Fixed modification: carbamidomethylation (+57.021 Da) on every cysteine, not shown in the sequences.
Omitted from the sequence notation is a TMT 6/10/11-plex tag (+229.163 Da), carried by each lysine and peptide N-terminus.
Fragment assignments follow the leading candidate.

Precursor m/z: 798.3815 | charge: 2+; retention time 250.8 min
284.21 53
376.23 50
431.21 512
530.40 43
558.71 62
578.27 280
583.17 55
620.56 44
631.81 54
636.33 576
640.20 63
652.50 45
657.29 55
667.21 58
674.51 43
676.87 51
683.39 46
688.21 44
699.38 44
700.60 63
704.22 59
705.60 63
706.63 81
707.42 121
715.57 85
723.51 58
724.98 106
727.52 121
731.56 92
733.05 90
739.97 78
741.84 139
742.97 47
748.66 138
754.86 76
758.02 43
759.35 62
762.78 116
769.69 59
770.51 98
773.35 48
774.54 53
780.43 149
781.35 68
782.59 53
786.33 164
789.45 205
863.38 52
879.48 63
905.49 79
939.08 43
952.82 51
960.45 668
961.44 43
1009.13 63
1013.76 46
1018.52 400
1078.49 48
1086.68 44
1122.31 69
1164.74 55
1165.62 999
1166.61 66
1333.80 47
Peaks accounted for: 431.21 [y3] | 578.27 [y4] | 863.38 [y7] | 960.45 [y8] | 636.33 [b4] | 1018.52 [b8] | 1165.62 [b9] | 789.45 [precursor-H2O++] | 961.44 [y8 iso1] | 1166.61 [b9 iso1]
Assignment: MAGFPPGMFPWE
Probability: 90%
Mods: only the fixed ones | Precursor error: -1.9 ppm | Share of listed intensity explained: 50% | Bond coverage: 4 of 11 | Order taken from the database: M1-F4, P6-M8, P10-E12

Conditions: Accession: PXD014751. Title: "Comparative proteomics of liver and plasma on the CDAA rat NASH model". The material is from Rattus norvegicus. Experimental condition: strain: Han Wistar (RjHan:WI); time: 12 weeks on diet; diet: CDAA and CSAA animals mixed in one TMT plex. Digested with trypsin. Mass spectrometer: Orbitrap Fusion Lumos. Fragmentation method: CID. Expect fragment mass errors of up to 0.5 m/z.